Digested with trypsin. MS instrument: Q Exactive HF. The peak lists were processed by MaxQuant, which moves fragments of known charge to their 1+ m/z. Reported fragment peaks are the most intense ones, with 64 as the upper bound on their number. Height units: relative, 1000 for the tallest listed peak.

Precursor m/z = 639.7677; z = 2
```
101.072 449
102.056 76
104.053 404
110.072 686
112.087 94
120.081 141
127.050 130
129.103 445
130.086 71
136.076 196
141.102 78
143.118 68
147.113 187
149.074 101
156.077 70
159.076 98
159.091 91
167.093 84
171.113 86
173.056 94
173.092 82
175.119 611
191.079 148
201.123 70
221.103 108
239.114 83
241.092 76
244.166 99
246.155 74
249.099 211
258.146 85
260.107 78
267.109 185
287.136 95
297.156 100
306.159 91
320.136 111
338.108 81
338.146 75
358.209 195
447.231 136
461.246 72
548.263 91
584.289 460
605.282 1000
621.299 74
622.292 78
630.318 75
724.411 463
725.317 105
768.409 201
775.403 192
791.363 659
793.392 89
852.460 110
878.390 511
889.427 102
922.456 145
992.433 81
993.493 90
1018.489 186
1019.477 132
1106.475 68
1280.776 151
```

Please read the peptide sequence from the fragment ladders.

With m/z 639.7677 and charge 2+, the precursor has a neutral mass of 1277.521 Da.

Beginning at water plus a proton (19.018), read the y ions from the C-terminus:
y1 175.119: +156.101 = R
y2 306.159: +131.040 = M
y4 548.263: +242.104 = possibly N + Q
y5 605.282: +57.019 = G
y6 791.363: +186.081 = W
y7 878.390: +87.027 = S
y8 992.433: +114.043 = N
y? 1106.475: +114.042 = a gap consistent with N, or G + G
Delta mass, final y ion to intact peptide (MH+): 172.05 = possibly D + G

What the steps support is (172.05 Da)(114.042 Da)NSWG(242.104 Da)MR; they leave the rest open.

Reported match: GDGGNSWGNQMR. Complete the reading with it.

Gap 172.05 -> GD (172.048)
Gap 114.042 -> GG (114.043)
Gap 242.104 -> NQ (242.102)
The peptide's calculated mass is 1277.521 Da.

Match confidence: 99%
Peaks accounted for:
101.072  Q immonium
104.053  M immonium
112.087  R-NH3 immonium
159.091  W immonium
173.056  b2
175.119  y1
306.159  y2
548.263  y4
605.282  y5
791.363  y6
878.390  y7
992.433  y8
1106.475  y10